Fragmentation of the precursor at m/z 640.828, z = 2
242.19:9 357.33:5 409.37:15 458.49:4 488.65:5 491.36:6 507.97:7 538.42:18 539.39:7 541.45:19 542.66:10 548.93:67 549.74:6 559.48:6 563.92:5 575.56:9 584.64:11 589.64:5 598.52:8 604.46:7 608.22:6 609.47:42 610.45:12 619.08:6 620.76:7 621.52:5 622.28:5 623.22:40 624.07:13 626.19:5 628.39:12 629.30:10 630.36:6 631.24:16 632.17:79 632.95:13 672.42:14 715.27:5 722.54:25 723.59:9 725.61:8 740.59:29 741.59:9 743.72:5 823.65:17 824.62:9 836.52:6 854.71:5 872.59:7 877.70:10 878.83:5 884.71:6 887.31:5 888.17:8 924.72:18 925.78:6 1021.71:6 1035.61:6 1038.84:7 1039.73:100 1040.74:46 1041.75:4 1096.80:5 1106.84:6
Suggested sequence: LQDTTLAEYAR
Estimated confidence: 99%
Theoretical neutral mass: 1279.6408 Da | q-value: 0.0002 | Observed mass: 1279.641 Da | Residues the ladder does not order: A10-R11
Marked peaks: 409.37 is y3; 538.42 is y4; 609.47 is y5; 722.54 is y6; 823.65 is y7; 924.72 is y8; 1039.73 is y9; 584.64 is y10++; 242.19 is b2; 357.33 is b3; 458.49 is b4; 559.48 is b5; 672.42 is b6; 872.59 is b8; 1035.61 is b9; 1021.71 is y9-H2O; 575.56 is y10-H2O++; 541.45 is b5-H2O; 725.61 is b7-H2O; 854.71 is b8-H2O; 632.17 is prec-H2O++; 539.39 is y4 M+1; 610.45 is y5 M+1; 723.59 is y6 M+1; 824.62 is y7 M+1; 925.78 is y8 M+1; 1040.74 is y9 M+1

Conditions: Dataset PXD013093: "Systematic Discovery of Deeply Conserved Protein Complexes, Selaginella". Species of origin: Selaginella moellendorffii. The sample: run type: fraction series; material: green tissue; extract: native protein extract, size exclusion chromatography; fraction: SEC fraction 06. The proteins had been digested by trypsin. Note that the instrument was Orbitrap Fusion Lumos. Fragment masses are of low resolution, good to about 0.5 m/z.